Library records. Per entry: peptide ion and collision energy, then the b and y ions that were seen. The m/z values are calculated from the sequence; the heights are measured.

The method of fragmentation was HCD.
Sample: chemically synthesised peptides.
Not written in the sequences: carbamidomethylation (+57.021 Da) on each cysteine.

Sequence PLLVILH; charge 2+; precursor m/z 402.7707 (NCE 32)
m/z 156.077 (I 100.0) [y1]
m/z 269.161 (I 48.0) [y2]
m/z 211.144 (I 39.0) [b2]
m/z 594.397 (I 18.0) [y5]
m/z 324.228 (I 17.0) [b3]
m/z 382.245 (I 15.0) [y3]
m/z 481.313 (I 13.0) [y4]
m/z 423.297 (I 12.0) [b4]
m/z 707.481 (I 6.0) [y6]

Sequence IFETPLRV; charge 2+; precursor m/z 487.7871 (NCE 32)
m/z 714.414 (I 100.0) [y6]
m/z 861.483 (I 53.0) [y7]
m/z 585.372 (I 44.0) [y5]
m/z 484.324 (I 33.0) [y4]
m/z 261.160 (I 20.0) [b2]
m/z 242.666 (I 4.0) [y4++]
m/z 390.202 (I 4.0) [b3]
m/z 118.086 (I 3.0) [y1]
m/z 274.187 (I 2.0) [y2]
m/z 387.271 (I 2.0) [y3]
m/z 293.190 (I 1.0) [y5++]

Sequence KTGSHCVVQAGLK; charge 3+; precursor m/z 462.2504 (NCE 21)
m/z 628.824 (I 100.0) [y12++]
m/z 385.684 (I 22.2) [b7++]
m/z 437.744 (I 22.2) [y8++]
m/z 578.301 (I 22.2) [y11++]
m/z 615.382 (I 22.2) [y6]
m/z 336.150 (I 11.1) [b6++]
m/z 619.819 (I 11.1) [b12++]
m/z 714.451 (I 11.1) [y7]

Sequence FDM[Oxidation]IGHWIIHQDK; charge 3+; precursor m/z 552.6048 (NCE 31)
m/z 754.869 (I 100.0) [y12++]
m/z 697.356 (I 68.0) [y11++]
m/z 527.257 (I 52.0) [y4]
m/z 567.296 (I 49.0) [y9++]
m/z 640.341 (I 44.0) [y5]
m/z 939.505 (I 41.0) [y7]
m/z 623.838 (I 38.0) [y10++]
m/z 753.425 (I 38.0) [y6]
m/z 263.103 (I 28.0) [b2]
m/z 390.198 (I 25.0) [y3]
m/z 538.785 (I 24.0) [y8++]
m/z 410.138 (I 19.0) [b3]
m/z 262.140 (I 15.0) [y2]
m/z 717.302 (I 13.0) [b6]
m/z 147.113 (I 12.0) [y1]
m/z 1133.585 (I 11.0) [y9]
m/z 470.256 (I 9.0) [y7++]
m/z 452.195 (I 8.0) [b7++]
m/z 1076.564 (I 6.0) [y8]
m/z 1016.466 (I 5.0) [b8]
m/z 1129.550 (I 5.0) [b9]
m/z 903.382 (I 4.0) [b7]
m/z 264.132 (I 2.0) [y4++]
m/z 633.808 (I 2.0) [b10++]

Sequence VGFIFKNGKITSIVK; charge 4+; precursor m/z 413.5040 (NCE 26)
m/z 517.980 (I 100.0) [y14+++]
m/z 617.880 (I 41.0) [y11++]
m/z 674.422 (I 31.0) [y12++]
m/z 449.950 (I 17.0) [y12+++]
m/z 498.973 (I 17.0) [y13+++]
m/z 544.345 (I 13.0) [y10++]
m/z 147.113 (I 12.0) [y1]
m/z 547.345 (I 12.0) [y5]
m/z 480.298 (I 7.0) [y9++]
m/z 660.429 (I 7.0) [y6]
m/z 246.181 (I 6.0) [y2]
m/z 157.097 (I 5.0) [b2]
m/z 304.166 (I 4.0) [b3]
m/z 446.297 (I 4.0) [y4]
m/z 412.255 (I 3.0) [y11+++]
m/z 959.588 (I 3.0) [y9]
m/z 330.718 (I 2.0) [y6++]
m/z 359.265 (I 1.0) [y3]
m/z 423.276 (I 1.0) [y8++]
m/z 646.872 (I 1.0) [b12++]